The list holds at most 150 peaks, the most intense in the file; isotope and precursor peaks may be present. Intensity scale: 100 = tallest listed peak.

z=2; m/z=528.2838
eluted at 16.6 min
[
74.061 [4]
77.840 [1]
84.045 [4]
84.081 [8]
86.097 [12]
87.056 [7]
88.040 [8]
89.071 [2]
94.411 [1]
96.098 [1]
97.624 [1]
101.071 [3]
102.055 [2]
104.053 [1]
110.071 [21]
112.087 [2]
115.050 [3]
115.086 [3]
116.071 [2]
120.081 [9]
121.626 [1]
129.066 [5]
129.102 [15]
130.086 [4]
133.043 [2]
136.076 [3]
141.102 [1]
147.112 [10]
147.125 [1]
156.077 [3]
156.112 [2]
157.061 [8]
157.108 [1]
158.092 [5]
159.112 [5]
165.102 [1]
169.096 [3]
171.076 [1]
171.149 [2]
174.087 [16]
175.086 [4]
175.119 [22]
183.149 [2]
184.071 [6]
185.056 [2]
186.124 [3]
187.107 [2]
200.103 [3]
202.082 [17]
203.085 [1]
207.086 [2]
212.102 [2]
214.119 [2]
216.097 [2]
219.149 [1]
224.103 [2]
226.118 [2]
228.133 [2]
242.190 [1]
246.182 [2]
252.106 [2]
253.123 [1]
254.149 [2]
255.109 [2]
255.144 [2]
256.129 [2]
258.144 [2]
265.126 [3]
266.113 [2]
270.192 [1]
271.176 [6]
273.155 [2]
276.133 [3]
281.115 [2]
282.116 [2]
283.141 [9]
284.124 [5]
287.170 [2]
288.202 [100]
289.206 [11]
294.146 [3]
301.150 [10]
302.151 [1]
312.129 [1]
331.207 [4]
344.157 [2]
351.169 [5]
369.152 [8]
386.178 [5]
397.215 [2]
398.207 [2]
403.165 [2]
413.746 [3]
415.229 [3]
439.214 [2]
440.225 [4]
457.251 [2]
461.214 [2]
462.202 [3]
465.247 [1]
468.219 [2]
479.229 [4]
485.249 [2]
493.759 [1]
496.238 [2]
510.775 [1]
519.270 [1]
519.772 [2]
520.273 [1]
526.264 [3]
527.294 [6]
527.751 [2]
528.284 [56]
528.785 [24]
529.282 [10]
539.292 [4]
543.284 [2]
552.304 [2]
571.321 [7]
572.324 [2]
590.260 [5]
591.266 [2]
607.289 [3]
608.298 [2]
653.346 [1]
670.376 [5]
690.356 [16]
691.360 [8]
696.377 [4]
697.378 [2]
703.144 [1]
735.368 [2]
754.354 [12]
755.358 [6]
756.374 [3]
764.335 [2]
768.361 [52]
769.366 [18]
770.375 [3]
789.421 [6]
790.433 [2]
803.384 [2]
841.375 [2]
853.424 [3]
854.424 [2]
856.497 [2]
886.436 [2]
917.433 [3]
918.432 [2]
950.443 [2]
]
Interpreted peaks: 175.119 is y(1) | 288.202 is y(2) | 571.321 is y(5) | 413.746 is y(7)^2 | 115.050 is b(2) | 386.178 is b(4) | 485.249 is b(5) | 768.361 is b(8) | 157.108 is y(1)-18 | 158.092 is y(1)-17 | 270.192 is y(2)-18 | 271.176 is y(2)-17 | 369.152 is b(4)-17 | 468.219 is b(5)-17 | 283.141 is b(6)-17^2 | 87.056 is a(2) | 202.082 is a(3) | 457.251 is a(5) | 519.270 is parent-18^2 | 519.772 is parent-17^2 | 528.284 is parent^2 | 141.102 is internal PA-28 | 169.096 is internal PA | 284.124 is internal PAD | 86.097 is imm(L/I) | 88.040 is imm(D) | 112.087 is imm(R-17) | 203.085 is a(3) 13C | 289.206 is y(2) 13C | 520.273 is parent-17^2 13C | 528.785 is parent^2 13C | 529.282 is parent^2 13C2 | 572.324 is y(5) 13C | 769.366 is b(8) 13C | 770.375 is b(8) 13C2
Assignment: GGDRVPADLR
P(correct): 85%
Lower-ranked matches: GGDRVPADIR 10%
PTMs: none; Formula: C43H74N16O15; Monoisotopic mass: 1054.5520 Da; Backbone bonds with an ion: 6 of 9; Stretches of unproven order: P6-D8
Probable second peptide in the scan: NSVFQQGM(+15.99)K/2 at m/z 527.75, with 147.112 is y(1) | 294.146 is y(2) | 301.150 is b(3) | 351.169 is y(3) | 479.229 is y(4) | 607.289 is y(5) | 754.354 is y(6) | 853.424 is y(7)

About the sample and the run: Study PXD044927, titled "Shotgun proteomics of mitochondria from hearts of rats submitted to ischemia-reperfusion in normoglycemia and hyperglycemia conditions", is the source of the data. The biological source of the sample is Rattus norvegicus. Experimental condition: material: cardiac mitochondria; treatment: ex vivo ischemia-reperfusion; medium: hyperglycemic Krebs-Henseleit buffer. Proteolysis: trypsin. The instrument was Q Exactive HF.